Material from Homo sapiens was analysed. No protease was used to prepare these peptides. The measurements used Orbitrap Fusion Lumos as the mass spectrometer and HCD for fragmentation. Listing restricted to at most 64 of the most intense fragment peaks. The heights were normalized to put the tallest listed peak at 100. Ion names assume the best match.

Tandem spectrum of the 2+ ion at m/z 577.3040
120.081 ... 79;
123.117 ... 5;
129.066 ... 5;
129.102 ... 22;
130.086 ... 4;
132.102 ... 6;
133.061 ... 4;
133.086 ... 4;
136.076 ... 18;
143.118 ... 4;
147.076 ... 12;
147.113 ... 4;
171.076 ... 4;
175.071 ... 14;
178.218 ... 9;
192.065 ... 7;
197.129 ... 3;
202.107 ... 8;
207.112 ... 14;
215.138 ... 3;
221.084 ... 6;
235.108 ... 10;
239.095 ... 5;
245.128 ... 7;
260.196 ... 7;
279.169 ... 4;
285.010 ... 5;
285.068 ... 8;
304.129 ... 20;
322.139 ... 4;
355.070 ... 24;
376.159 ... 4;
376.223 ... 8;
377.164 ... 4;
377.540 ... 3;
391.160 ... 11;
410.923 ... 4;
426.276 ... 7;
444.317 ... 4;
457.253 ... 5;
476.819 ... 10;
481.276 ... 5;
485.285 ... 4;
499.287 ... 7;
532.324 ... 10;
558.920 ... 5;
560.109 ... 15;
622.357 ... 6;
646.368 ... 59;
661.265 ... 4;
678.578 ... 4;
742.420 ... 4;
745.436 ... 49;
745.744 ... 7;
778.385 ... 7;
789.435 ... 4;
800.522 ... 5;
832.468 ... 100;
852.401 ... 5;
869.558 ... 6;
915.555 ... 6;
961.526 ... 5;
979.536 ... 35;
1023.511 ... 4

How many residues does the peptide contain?
Number of residues: 10.

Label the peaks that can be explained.
832.468	y7
120.081	imm. F
646.368	y5
745.436	y6
979.536	y8
304.129	b3-H2O
207.112	internal-SF-CO
175.071	b2
147.076	a2
391.160	b4-H2O
532.324	y4
235.108	internal-SF
376.223	y3
778.385	b7
245.128	internal-PF
132.102	y1
457.253	internal-SVNR
961.526	y8-H2O
322.139	b3
279.169	y2

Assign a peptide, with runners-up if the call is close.
SSFSVNRPFL, probability 99%

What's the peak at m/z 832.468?
The peak at m/z 832.468 is the ion y7, which here means the last 7 residues (SVNRPFL), charge 1+.

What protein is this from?
Alpha-2-antiplasmin (SERPINF2, P08697), residues 407 to 416.